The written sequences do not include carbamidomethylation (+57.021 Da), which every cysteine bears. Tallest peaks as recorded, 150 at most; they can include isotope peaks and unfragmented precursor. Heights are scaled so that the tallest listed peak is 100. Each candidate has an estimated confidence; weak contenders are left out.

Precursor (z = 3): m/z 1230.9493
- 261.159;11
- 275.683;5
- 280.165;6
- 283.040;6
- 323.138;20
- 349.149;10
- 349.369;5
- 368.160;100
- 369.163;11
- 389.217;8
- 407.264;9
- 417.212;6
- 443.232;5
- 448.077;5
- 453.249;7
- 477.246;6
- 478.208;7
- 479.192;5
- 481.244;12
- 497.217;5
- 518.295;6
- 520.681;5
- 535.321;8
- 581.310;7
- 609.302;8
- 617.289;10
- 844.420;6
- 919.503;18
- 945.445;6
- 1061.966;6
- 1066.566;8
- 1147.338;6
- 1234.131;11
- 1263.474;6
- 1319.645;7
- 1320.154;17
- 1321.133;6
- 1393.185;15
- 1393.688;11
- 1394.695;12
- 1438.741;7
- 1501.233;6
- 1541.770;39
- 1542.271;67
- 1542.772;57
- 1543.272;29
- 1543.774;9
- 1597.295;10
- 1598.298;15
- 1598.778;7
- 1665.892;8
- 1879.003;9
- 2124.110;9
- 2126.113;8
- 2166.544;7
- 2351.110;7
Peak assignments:
- 407.264: y3+
- 535.321: y4+
- 919.503: y8+
- 1066.566: y9+
- 1879.003: y16+
- 2124.110: y18+
- 1319.645: y23++
- 1393.185: y24++
- 1541.770: y27++
- 368.160: b3+
- 481.244: b4+
- 609.302: b5+
- 518.295: y4-NH3+
- 1597.295: y28-NH3++
- 453.249: a4+
- 581.310: a5+
- 261.159: FI internal
- 389.217: FIQ internal
- 617.289: PTVFGD internal
- 369.163: b3+ iso1
- 1320.154: y23++ iso1
- 1393.688: y24++ iso1
- 1542.271: y27++ iso1
- 1542.772: y27++ iso2
- 1543.272: y27++ iso3
Proposed peptide: GYFIQPTVFGDVQDNMTIAREEIFGPVMQIFK
Conf.: high, 90%
Theoretical neutral mass: 3689.8262 Da
Error: -0.0 ppm
Share of listed intensity explained: 68%
Backbone bonds with an ion: 11 of 31
Measured neutral mass: 3689.826 Da

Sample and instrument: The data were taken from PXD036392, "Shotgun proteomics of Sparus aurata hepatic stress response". The sample analysed here came from Sparus aurata. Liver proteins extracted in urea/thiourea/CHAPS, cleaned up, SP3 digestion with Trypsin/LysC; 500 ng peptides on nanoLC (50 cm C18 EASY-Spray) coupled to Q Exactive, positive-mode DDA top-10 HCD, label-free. Conditions of this sample: material: liver; trial: net handling; time: 45 days. The protease here was trypsin. The peptides were measured on Q Exactive.